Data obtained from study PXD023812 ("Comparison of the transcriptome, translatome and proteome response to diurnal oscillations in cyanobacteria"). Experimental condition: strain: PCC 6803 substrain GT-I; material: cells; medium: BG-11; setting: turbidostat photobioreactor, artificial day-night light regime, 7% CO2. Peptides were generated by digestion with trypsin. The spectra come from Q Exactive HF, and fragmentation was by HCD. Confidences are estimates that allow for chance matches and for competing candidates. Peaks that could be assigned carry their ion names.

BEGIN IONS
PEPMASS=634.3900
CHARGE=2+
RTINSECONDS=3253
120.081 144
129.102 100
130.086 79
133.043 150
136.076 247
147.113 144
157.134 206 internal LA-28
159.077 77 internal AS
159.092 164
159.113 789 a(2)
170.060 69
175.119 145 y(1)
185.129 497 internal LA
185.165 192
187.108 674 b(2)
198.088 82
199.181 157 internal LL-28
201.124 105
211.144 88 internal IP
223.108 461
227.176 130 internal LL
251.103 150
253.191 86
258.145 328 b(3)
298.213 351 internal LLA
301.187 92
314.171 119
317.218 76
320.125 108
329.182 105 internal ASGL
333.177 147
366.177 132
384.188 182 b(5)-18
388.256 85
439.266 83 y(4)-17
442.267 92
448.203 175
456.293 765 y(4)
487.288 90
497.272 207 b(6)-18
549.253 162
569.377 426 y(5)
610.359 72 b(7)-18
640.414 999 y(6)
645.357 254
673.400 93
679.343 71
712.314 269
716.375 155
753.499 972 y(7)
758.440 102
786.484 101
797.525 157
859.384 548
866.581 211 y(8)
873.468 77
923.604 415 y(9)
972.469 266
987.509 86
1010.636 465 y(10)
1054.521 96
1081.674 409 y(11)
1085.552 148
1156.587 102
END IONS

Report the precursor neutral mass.
1266.765 Da [(m/z − 1.00728) × 2].

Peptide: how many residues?
13 residues.

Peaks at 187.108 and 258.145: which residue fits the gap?
The two peaks differ by 71.037; this matches alanine (A), residue mass 71.037.

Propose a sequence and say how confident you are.
SVASGLLAIPIAR
Reliability: secure
Could also be: n/a